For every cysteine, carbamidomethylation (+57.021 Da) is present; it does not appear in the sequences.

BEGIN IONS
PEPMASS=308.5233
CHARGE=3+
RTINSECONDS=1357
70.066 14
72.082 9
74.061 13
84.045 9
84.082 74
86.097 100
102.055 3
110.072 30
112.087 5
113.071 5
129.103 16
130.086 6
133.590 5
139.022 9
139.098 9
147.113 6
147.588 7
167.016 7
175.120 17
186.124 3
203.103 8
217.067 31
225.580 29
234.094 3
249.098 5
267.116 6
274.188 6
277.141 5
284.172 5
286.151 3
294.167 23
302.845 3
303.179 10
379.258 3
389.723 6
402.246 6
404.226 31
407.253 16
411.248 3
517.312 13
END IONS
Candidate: RHLLTQR
ID confidence: very strong
PTMs: none; Precursor error: +2.1 ppm; Bonds covered: 5 of 6; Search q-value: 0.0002; Protein match: Pre-mRNA-processing-splicing factor 8 (Prpf8, Q99PV0); Residues: 883-889; Species: Mus musculus
Fragment matches:
- Imm-T, 74.061
- Imm-Q-NH3, 84.045
- Imm-L/I, 86.097
- Imm-H, 110.072
- Imm-R-NH3, 112.087
- b2²⁺, 147.588
- y1, 175.120
- b2-NH3, 277.141
- y2-NH3, 286.151
- b2, 294.167
- prec-NH3³⁺, 302.845
- y2, 303.179
- a3, 379.258
- y3, 404.226
- b3, 407.253
- y4, 517.312

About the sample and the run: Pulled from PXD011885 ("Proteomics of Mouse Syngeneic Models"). The origin of the sample is Mus musculus. Proteolysis was carried out with trypsin. Fragmentation by HCD; spectra measured on Q Exactive.